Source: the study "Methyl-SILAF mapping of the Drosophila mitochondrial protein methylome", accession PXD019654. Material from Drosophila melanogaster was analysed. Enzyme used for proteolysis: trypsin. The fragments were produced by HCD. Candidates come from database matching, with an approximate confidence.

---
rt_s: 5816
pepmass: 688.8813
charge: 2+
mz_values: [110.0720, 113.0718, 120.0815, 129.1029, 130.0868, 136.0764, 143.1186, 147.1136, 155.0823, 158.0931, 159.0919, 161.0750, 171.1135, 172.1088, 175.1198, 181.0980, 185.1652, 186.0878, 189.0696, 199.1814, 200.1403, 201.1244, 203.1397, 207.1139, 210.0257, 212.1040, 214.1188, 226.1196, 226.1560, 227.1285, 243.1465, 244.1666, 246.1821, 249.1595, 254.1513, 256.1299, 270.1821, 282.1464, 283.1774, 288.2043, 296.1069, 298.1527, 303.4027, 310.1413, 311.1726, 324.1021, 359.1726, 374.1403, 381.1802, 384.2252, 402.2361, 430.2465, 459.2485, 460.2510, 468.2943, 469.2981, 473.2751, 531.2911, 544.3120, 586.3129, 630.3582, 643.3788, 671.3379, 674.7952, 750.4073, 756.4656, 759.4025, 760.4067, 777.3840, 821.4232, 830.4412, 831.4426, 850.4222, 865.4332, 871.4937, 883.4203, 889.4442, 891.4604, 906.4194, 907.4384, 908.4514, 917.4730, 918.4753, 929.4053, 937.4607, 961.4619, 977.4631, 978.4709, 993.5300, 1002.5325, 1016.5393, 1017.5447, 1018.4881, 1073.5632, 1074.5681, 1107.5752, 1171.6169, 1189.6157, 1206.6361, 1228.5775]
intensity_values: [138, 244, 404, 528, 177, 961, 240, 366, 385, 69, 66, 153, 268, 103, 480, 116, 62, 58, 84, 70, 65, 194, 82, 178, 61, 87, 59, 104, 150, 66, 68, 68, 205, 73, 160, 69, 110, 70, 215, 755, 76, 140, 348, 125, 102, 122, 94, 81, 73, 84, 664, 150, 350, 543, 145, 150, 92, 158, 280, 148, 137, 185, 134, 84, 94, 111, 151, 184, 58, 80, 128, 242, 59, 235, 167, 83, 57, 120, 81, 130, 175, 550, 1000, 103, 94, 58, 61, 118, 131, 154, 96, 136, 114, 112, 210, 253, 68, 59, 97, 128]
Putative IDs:
#1 GLVNKDFDEIVK, high
Theoretical neutral mass: 1375.7347 Da | Mass error: +9.7 ppm | Explained intensity: 20% | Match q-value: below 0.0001 | Order taken from the database: G1-L2, F7-D8
Peaks accounted for: 120.08 is imm F, 129.10 is y1-H2O, 130.09 is y1-NH3, 143.12 is a2, 147.11 is y1, 171.11 is b2, 246.18 is y2, 270.18 is b3, 384.23 is b4, 586.31 is y5-NH3, 750.41 is y6, 865.43 is y7, 889.44 is b8, 993.53 is y8, 1018.49 is b9, 1107.58 is y9, 1189.62 is y10-NH3, 1206.64 is y10
Apparently also in the isolation window: FGPGVSAEVGADLR (2+, m/z 687.86): 175.12 is y1, 288.20 is y2, 359.17 is b4, 531.29 is y5, 630.36 is y6, 759.40 is y7, 830.44 is y8, 917.47 is y9, 1016.54 is y10, 1073.56 is y11